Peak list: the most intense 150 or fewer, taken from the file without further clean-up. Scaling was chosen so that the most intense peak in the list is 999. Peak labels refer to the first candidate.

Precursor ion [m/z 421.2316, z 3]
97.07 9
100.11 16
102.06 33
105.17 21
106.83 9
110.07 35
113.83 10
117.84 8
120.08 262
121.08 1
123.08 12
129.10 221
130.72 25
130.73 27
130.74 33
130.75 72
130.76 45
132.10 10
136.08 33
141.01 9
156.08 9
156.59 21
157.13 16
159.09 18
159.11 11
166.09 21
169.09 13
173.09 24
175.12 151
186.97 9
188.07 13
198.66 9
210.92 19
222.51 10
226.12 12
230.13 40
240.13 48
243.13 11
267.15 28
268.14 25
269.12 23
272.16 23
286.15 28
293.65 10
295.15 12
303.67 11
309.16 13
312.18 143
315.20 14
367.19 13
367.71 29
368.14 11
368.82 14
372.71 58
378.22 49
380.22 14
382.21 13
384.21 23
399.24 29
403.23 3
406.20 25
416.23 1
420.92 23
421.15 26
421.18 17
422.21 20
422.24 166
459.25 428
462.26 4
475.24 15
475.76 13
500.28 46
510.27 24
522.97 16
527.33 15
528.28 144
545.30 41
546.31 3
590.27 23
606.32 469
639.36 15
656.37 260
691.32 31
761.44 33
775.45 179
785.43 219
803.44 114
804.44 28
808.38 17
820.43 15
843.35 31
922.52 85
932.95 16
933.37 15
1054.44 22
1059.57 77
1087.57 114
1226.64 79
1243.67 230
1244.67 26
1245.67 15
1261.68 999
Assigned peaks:
mz,ion
102.06,a1
110.07,H immonium
120.08,F immonium
121.08,F immonium iso1
156.59,y2^2
175.12,y1
230.13,y3^2
243.13,int. LE
268.14,b2-H2O
269.12,b2-NH3
286.15,b2
295.15,y2-NH3
312.18,y2
367.71,y5^2
378.22,y8^3
382.21,b3-NH3
399.24,b3
459.25,y3
475.76,b7^2
500.28,a4
510.27,b4-H2O
527.33,int. RLEK
528.28,b4
606.32,y4
656.37,b5
775.45,a6
785.43,b6-H2O
803.44,b6
804.44,b6 iso1
1059.57,a8
1087.57,b8
1261.68,precursor
Match: ERLEKFFHR
ID confidence: very strong
Lower-ranked matches: none
Modified residues: none; Chemical formula: C58H88N18O14; Theoretical neutral mass: 1260.6727 Da; Error: +0.2 ppm; Matched intensity: 66%; Bond coverage: 8 of 8; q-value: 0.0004; Protein: Vacuolar fusion protein CCZ1 homolog (CCZ1, P86791); Location: 166-174; Taxon: Homo sapiens; Stretches of unproven order: none

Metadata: The sample derives from Homo sapiens. Sample details: material: xenograft tumor from NSG mouse; clinical group: acute myeloid leukemia; extract: MHC class I peptides. Peptides analyzed as is, no protease digest. MS used: Q Exactive HF.